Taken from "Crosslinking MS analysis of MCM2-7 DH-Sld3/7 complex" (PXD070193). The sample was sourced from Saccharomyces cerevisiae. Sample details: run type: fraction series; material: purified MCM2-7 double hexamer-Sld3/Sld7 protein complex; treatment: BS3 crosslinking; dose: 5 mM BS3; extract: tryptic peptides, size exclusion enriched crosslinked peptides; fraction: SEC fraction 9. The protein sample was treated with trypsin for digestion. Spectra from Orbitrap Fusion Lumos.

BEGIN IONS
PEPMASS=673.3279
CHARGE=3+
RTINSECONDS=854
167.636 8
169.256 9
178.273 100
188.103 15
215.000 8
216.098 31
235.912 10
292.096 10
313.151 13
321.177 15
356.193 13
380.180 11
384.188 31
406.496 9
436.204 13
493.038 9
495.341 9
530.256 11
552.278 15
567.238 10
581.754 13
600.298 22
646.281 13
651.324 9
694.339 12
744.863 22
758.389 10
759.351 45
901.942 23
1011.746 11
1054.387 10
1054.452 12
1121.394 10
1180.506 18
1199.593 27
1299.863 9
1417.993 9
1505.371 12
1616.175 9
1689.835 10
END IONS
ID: NTSNITSTPTNKPPEN[Deamidated]SSK - 90%
Intensity explained: 40%
Backbone bonds with an ion: 7 of 18
Source protein: DNA replication regulator SLD3 (SLD3, P53135)
Residues the ladder does not order: N1-T2, S3-I5, S7-T8, P9-K12, P13-E15, S17-K19
Labelled peaks: 321.18 = y3 +SSK; 436.20 = y4 +N[Deamidated]; 759.35 = y7 +PPE; 380.18 = y7++; 1199.59 = y11; 600.30 = y11++; 694.34 = y13++ +ST; 744.86 = y14++ +T; 901.94 = y17++ +SNI; 216.10 = b2 +NT; 530.26 = b5 +SNI; 188.10 = a2; 313.15 = int(PTN)